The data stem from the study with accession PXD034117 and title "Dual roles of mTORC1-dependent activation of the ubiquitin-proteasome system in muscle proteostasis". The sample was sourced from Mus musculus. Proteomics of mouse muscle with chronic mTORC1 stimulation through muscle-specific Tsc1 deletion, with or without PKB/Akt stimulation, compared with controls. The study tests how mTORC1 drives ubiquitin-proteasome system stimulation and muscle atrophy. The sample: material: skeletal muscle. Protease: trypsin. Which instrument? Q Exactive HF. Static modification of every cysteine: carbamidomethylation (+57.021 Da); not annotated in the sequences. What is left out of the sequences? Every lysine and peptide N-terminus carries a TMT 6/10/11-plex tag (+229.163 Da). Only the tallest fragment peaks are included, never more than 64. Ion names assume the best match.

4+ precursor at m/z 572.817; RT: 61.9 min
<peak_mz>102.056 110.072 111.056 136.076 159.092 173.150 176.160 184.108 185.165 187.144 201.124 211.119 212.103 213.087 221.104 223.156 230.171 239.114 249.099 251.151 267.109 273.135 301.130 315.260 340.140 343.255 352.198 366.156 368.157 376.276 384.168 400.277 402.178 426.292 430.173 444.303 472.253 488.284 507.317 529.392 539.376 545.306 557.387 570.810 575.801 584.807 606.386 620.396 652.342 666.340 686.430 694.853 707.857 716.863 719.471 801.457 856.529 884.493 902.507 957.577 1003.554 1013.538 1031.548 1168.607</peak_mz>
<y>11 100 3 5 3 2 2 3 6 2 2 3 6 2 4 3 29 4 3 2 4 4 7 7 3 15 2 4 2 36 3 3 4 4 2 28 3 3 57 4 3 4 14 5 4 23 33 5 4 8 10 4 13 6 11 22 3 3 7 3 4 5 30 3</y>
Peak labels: 102.056 -> Imm-E; 110.072 -> Imm-H; 136.076 -> Imm-Y; 211.119 -> internal TH-CO; 221.104 -> internal TH-H2O; 223.156 -> internal HL-CO; 230.171 -> tag ion; 239.114 -> internal TH; 249.099 -> internal EH-H2O; 251.151 -> internal HL; 267.109 -> internal EH; 273.135 -> internal HY-CO; 301.130 -> internal HY; 315.260 -> a1; 343.255 -> b1; 352.198 -> internal THL; 368.157 -> internal TEH; 376.276 -> y1; 384.168 -> internal HYT-H2O; 402.178 -> internal HYT; 426.292 -> b2-H2O; 430.173 -> internal EHY; 444.303 -> b2; 507.317 -> y2; 529.392 -> a3; 539.376 -> b3-H2O; 557.387 -> b3; 575.801 -> b8-H2O²⁺; 584.807 -> b8²⁺; 606.386 -> y3; 666.340 -> b9²⁺; 686.430 -> b4; 707.857 -> b10-H2O²⁺; 716.863 -> b10²⁺; 719.471 -> y4; 801.457 -> b5; 856.529 -> y5; 884.493 -> b6-H2O; 902.507 -> b6; 957.577 -> y6; 1003.554 -> a7; 1013.538 -> b7-H2O; 1031.548 -> b7; 1168.607 -> b8
Match: ITIEN(deam)TEHYTHLVMK (0.99)
Mods: deamidation on N5
Molecular formula: C97[13C]8H168N22[15N]2O30S
Protein match: Titin (Ttn, A2ASS6)
Residues: 32464-32478
Observed mass: 2287.239 Da
Order not fixed by the main ion series: none